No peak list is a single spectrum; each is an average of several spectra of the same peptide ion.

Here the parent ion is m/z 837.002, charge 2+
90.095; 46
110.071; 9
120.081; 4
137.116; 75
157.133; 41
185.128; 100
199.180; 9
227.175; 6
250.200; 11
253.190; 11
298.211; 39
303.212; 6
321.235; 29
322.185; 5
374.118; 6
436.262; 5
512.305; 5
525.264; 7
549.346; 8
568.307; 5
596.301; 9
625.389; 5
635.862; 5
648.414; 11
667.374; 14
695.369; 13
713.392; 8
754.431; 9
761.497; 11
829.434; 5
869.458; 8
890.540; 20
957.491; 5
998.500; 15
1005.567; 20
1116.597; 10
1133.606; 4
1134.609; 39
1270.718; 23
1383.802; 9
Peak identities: 185.128: b2 +AL | 298.211: b3 +L | 157.133: a2 | 374.118: internal EDE
Candidate: ALLLK(+8)EDEIVIDR(+10)K, probability 60%

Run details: Source species: Escherichia coli. Precursor fragmentation: HCD.